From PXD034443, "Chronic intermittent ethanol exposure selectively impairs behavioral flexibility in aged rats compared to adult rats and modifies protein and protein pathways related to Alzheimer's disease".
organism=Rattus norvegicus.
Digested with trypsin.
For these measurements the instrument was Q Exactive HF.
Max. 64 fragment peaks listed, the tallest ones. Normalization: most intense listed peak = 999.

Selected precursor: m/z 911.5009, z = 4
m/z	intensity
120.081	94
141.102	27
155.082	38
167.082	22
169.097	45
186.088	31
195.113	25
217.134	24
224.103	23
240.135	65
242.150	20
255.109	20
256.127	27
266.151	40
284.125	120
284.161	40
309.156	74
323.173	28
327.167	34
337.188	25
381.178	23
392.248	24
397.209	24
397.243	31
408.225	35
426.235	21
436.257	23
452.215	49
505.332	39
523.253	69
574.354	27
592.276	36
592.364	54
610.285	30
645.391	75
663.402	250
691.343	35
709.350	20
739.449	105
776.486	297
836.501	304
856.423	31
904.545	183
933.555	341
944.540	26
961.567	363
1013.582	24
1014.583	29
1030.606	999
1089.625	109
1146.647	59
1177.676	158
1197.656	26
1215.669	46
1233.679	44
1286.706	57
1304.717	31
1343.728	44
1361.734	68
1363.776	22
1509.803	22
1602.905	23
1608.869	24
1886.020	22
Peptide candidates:
1) (tmtpro)-SLSALQGAGGSAGPSVLPGEPAASVFPPPPGPLLSR (prob. 99%)
Calculated mass: 3641.9742 Da; Precursor error: +0.1 ppm; Bonds covered: 20 of 35; Source protein: Neuronal pentraxin receptor (Nptxr, O35764); Taxon: Rattus norvegicus; Measured neutral mass: 3641.974 Da; Order not fixed by the main ion series: A8-G9, P14-L17, P18-E20, P21-A23, S24-V25, P30-R36
Explained peaks:
- imm(F), 120.081
- int(PA-CO), 141.102
- int(GP), 155.082
- int(PA), 169.097
- int(QG), 186.088
- int(PP), 195.113
- int(PAA), 240.135
- int(LQ), 242.150
- int(PSV-H2O), 266.151
- int(PGE), 284.125
- int(PSV), 284.161
- int(PAAS), 327.167
- int(PGEP), 381.178
- b1, 392.248
- int(LPGE), 397.209
- int(PSVL), 397.243
- int(PAASV), 426.235
- int(PGEPA), 452.215
- b2, 505.332
- int(PGEPAA), 523.253
- b3-H2O, 574.354
- b3, 592.364
- b4-H2O, 645.391
- b4, 663.402
- y7, 739.449
- b5, 776.486
- y8, 836.501
- b6, 904.545
- y9, 933.555
- b7-NH3, 944.540
- b7, 961.567
- y10-NH3, 1013.582
- y10-NH3 13C, 1014.583
- y10, 1030.606
- b9, 1089.625
- b10, 1146.647
- y11, 1177.676
- b11-H2O, 1215.669
- b11, 1233.679
- b12-H2O, 1286.706
- b12, 1304.717
- b13-H2O, 1343.728
- b13, 1361.734
- y13, 1363.776
- y16, 1602.905
- y19, 1886.020